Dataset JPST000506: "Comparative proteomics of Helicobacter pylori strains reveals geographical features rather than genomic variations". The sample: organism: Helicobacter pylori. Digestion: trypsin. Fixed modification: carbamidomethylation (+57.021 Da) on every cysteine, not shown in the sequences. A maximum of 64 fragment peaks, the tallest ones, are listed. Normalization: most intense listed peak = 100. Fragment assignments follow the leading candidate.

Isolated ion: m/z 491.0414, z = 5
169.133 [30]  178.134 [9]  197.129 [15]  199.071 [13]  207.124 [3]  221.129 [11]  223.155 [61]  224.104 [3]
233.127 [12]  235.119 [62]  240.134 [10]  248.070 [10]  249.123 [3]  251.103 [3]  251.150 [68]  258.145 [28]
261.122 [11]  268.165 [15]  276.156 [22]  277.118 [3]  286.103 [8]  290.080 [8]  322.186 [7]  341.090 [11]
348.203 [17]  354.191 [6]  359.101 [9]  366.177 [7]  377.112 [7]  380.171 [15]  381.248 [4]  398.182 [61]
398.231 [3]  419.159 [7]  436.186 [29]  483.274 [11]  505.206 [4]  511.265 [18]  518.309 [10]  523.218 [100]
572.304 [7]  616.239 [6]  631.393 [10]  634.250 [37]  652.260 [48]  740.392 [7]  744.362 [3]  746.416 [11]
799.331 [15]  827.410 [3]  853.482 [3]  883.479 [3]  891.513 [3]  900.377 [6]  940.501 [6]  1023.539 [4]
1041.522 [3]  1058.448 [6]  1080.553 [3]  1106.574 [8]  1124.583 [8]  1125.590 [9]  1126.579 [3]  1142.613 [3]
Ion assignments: y2 +EK at 276.156, y3 +C at 436.186, y4 +S at 523.218, y5 +E at 652.260, y6 +F at 799.331, y7 +T at 900.377, y9 +GT at 1058.448, b2 +YP at 261.122, b3 +H at 398.182, b4 +I at 511.265, b8 at 891.513, y2-H2O at 258.145, y3-NH3 at 419.159, y4-H2O at 505.206, y5-H2O at 634.250, b3-H2O at 380.171, a2 at 233.127, a4 at 483.274, int. PV-CO at 169.133, int. PV at 197.129, int. PH-CO at 207.124, int. TF-CO at 221.129, int. HI-CO at 223.155, int. PH at 235.119, int. SC at 248.070, int. TF at 249.123, int. HI at 251.150, int. PVA at 268.165, int. FE at 277.118, int. CE at 290.080, int. ALH at 322.186, int. PHI at 348.203, int. ESC-H2O at 359.101, int. HLD at 366.177, int. ESC at 377.112, int. IPVA at 381.248, int. PVALH at 518.309, int. PVALHL at 631.393
Peptide call: YPHIPVALHLDHGTTFESCEK - 0.99
Modifications: only the fixed ones | Formula: C110H163N29O33S | Theoretical neutral mass: 2450.1689 Da | Backbone bonds with an ion: 11 of 20 | Neutral mass: 2450.171 Da